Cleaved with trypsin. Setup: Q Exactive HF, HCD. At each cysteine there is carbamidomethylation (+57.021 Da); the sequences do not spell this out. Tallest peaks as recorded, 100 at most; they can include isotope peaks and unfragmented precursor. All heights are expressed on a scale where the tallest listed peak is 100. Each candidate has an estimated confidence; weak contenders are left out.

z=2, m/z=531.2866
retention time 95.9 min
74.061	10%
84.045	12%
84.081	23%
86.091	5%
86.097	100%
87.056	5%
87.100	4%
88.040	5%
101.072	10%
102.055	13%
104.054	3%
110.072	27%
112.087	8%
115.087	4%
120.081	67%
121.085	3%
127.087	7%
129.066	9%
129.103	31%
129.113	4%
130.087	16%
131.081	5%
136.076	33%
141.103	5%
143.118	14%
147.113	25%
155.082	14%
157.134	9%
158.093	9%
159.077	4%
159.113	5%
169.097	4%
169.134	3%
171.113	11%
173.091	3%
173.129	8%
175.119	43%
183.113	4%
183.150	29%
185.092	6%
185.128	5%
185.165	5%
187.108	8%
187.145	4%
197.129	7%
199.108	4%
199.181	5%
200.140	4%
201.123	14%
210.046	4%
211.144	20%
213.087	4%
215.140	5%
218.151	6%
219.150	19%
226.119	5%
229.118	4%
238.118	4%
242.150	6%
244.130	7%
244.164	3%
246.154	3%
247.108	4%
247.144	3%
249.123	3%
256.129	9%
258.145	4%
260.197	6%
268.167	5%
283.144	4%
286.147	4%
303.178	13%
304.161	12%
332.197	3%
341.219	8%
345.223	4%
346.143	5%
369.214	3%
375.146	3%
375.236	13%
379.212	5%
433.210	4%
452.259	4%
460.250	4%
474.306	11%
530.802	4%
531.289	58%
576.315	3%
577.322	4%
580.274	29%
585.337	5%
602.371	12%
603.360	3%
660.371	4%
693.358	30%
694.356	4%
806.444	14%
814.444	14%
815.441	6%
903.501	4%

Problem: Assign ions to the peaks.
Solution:
* 175.119 = y1
* 304.161 = y2
* 433.210 = y3
* 580.274 = y4
* 693.358 = y5
* 806.444 = y6
* 903.501 = y7
* 159.077 = b2
* 256.129 = b3
* 369.214 = b4
* 158.093 = y1-NH3
* 238.118 = b3-H2O
* 74.061 = a1
* 131.081 = a2
* 341.219 = a4
* 531.289 = parent(2+)
* 268.167 = internal GPL
* 84.045 = imm(E-H2O)
* 86.097 = imm(L/I)
* 102.055 = imm(E)
* 112.087 = imm(R-NH3)
* 120.081 = imm(F)
* 129.113 = imm(R)
* 87.100 = imm(L/I)+i
* 121.085 = imm(F)+i
* 694.356 = y5+i

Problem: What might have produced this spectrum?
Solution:
1. TGPLIFEER (99%)